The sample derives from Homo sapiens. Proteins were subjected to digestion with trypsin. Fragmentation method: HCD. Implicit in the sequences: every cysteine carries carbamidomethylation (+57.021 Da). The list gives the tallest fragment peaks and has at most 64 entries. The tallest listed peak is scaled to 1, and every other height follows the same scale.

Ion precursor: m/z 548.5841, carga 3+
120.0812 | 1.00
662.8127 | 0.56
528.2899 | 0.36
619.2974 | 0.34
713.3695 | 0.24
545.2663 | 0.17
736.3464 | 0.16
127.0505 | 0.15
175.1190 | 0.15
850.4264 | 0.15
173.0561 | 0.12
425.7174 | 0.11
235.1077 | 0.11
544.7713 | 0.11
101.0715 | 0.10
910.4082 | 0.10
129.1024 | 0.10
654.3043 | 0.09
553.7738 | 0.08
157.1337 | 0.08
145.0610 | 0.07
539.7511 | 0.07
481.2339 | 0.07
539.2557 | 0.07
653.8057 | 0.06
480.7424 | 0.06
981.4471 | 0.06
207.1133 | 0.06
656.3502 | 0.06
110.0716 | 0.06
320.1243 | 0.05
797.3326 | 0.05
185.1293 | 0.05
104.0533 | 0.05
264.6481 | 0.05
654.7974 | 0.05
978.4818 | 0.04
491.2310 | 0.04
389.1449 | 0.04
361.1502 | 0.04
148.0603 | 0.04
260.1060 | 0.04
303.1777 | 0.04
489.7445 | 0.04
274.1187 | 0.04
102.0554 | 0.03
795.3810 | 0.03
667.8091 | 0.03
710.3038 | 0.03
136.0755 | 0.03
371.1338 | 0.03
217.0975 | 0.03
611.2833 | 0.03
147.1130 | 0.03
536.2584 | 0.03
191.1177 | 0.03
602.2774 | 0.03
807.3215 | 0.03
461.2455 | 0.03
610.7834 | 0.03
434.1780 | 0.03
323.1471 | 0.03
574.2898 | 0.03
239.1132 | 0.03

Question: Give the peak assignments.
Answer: 175.1190 = y1, 303.1777 = y2, 528.2899 = y4, 264.6481 = y4 2+, 656.3502 = y5, 713.3695 = y6, 850.4264 = y7, 425.7174 = y7 2+, 978.4818 = y8, 489.7445 = y8 2+, 553.7738 = y9 2+, 619.2974 = y10 2+, 662.8127 = y11 2+, 736.3464 = y12 2+, 491.2310 = y12 3+, 173.0561 = b2, 320.1243 = b3, 481.2339 = y8-NH3 2+, 545.2663 = y9-NH3 2+, 610.7834 = y10-NH3 2+, 653.8057 = y11-H2O 2+, 654.3043 = y11-NH3 2+, 389.1449 = b4-H2O, 145.0610 = a2, 207.1133 = int(FS-CO), 217.0975 = int(FS-H2O), 235.1077 = int(FS), 260.1060 = int(MQ), 323.1471 = int(QHG), 101.0715 = immonium Q, 104.0533 = immonium M, 110.0716 = immonium H, 120.0812 = immonium F, 611.2833 = y10-NH3 2+ iso1

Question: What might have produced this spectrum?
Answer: GDFSMQQHGQPQQR
Certainty: confident, 99%